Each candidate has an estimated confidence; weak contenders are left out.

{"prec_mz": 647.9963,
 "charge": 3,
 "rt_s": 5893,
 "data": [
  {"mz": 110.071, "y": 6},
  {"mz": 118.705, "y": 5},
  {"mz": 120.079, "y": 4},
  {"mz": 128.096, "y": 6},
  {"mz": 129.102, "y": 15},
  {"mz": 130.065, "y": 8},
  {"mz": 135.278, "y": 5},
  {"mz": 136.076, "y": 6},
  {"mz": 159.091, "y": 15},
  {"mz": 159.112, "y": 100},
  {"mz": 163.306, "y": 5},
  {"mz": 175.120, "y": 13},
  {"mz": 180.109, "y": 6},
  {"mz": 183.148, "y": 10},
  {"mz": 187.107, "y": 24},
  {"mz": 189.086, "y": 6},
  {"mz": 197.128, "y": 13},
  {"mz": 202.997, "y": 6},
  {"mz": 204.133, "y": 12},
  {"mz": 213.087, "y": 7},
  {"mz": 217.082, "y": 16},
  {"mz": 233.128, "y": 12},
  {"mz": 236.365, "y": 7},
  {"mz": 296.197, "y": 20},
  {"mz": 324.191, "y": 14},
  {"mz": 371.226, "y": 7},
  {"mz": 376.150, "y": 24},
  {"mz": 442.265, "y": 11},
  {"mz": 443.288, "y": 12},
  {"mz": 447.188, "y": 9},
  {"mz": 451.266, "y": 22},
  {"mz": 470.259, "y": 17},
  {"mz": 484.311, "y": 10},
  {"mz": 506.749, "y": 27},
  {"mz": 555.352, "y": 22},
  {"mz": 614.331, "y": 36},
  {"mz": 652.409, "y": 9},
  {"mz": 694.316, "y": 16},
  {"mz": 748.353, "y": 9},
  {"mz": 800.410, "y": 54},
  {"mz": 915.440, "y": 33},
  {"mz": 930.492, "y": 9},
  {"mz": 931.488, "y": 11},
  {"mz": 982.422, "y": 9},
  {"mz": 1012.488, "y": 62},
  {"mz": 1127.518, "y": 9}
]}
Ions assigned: 175.120 (y1 +R), 451.266 (y3 +YI), 614.331 (y4 +Y), 800.410 (y5 +W), 915.440 (y6 +D), 1012.488 (y7 +P), 506.749 (y7^2), 1127.518 (y8 +D), 694.316 (y10^2 +PY), 371.226 (b3 +LKE), 484.311 (b4 +L), 555.352 (b5 +A), 652.409 (b6 +P), 930.492 (b8 +YD), 213.087 (DP internal), 376.150 (PYD internal), 442.265 (KELA internal), 447.188 (APYD internal), 136.076 (Imm-Y), 159.091 (Imm-W)
ID: LKELAPYDPDWYYIR
Est. probability: 0.99
Bond coverage: 11 of 14 | Residues the ladder does not order: L1-E3, Y13-I14

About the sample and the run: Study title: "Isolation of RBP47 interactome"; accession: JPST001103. The sample was sourced from Arabidopsis thaliana. Sample conditions: material: leaf; extract: anti-GFP immunoprecipitate, on-bead tryptic digest. Peptides were produced with trypsin as the protease. The measurements were made on LTQ Orbitrap.